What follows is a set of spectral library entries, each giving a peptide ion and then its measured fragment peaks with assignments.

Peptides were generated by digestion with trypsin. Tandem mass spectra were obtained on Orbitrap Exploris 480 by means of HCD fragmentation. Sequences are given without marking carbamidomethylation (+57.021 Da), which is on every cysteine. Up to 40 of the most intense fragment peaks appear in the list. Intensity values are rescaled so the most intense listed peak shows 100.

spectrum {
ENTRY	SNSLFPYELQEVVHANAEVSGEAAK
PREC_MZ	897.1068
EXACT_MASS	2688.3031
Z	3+
120.0807, 13 "Imm-F"
147.1127, 10 "y1"
201.1231, 6 "y2-NH3"
202.0818, 30 "b2"
233.1286, 7
261.1225, 8 "a3"
271.1035, 42 "b3-H2O"
289.1138, 33 "b3"
289.1866, 8 "y3"
356.1926, 6
357.1766, 10 "internal-QEV"
374.2045, 7 "a4"
384.1873, 23 "b4-H2O"
390.1655, 17 "internal-PYE"
402.1983, 12 "b4"
475.2521, 7 "y5"
503.2513, 11 "internal-PYEL"
521.2732, 7 "internal-LFPY"
562.2828, 10 "y6"
631.3083, 6 "internal-PYELQ"
760.3513, 8 "internal-PYELQE"
763.7110, 7
859.4218, 9
876.4478, 6 "y17++"
876.9487, 9 "y17++ isotope"
879.3603, 25
941.4710, 9
975.4714, 9 "y10"
1022.9980, 10
1046.5107, 18 "y11"
1071.0276, 38 "y20++"
1071.5275, 100
1144.5549, 12 "y21++"
1145.0653, 30 "y21++ isotope"
1183.5673, 22 "y12"
1282.6407, 15 "y13"
1381.7058, 7 "y14"
1382.7056, 8 "y14 isotope"
1510.7491, 6 "y15"
1511.7460, 8 "y15 isotope"
}
Certainty: 99%

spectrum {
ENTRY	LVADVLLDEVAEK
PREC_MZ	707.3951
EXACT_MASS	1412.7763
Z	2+
120.0805, 4
130.0860, 3 "y1-NH3"
143.1175, 4
147.1123, 6 "y1"
183.1489, 4
185.1643, 100 "a2"
213.1592, 57 "b2"
258.1447, 5 "y2-H2O"
276.1546, 4 "y2"
284.1964, 6 "b3"
286.1392, 19 "internal-VAD"
328.1860, 5 "internal-DVL"
342.2017, 3 "internal-LLD"
344.1441, 4 "internal-DEV"
347.1917, 13 "y3"
357.2119, 3
358.1600, 3 "internal-LDE"
371.2277, 3 "a4"
385.2064, 4 "internal-VADV"
399.2227, 26 "b4"
415.1819, 3 "internal-DEVA"
441.2698, 3 "internal-DVLL"
446.2597, 11 "y4"
457.2280, 4 "internal-LDEV"
470.2957, 5 "a5"
471.2439, 4 "internal-LLDE"
498.2909, 7 "b5"
512.3069, 6
570.3121, 4
575.3026, 10 "y5"
627.3343, 3
690.3289, 22 "y6"
756.3738, 7
803.4123, 34 "y7"
855.4458, 5
916.4957, 43 "y8"
1015.5640, 14 "y9"
1130.5917, 20 "y10"
1201.6277, 66 "y11"
1300.6987, 6 "y12"
}
Certainty: 99%